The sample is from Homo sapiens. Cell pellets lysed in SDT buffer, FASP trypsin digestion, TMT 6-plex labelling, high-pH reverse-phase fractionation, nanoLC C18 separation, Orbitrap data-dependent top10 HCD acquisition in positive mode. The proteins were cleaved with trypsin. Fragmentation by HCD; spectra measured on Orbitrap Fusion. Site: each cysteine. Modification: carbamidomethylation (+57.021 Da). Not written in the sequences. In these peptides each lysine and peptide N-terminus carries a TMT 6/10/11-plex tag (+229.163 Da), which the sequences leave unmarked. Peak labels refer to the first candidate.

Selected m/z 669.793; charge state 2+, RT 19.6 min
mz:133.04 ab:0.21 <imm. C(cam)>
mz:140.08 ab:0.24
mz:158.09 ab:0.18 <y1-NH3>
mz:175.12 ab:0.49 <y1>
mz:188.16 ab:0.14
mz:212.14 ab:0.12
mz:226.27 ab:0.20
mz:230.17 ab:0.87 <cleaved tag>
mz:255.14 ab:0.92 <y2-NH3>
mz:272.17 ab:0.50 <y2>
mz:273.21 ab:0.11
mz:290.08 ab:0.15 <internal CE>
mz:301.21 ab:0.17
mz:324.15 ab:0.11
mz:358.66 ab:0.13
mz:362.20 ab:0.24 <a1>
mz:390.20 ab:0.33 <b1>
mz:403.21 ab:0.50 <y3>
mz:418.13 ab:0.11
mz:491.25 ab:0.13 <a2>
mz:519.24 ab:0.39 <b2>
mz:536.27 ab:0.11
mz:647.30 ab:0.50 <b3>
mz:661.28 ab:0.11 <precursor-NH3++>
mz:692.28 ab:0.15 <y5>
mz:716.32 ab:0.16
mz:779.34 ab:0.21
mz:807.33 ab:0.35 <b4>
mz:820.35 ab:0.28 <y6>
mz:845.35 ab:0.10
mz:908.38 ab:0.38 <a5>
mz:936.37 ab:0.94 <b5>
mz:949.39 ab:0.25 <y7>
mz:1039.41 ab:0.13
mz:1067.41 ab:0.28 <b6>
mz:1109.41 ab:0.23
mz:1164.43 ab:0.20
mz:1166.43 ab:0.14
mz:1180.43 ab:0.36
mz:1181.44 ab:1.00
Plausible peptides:
1. CEQCEMPR - 0.99
Molecular formula: C49[13C]4H88N15[15N]O18S3 | Share of listed intensity explained: 67% | Bonds covered: 7 of 7 | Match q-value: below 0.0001 | Neutral mass: 1337.571 Da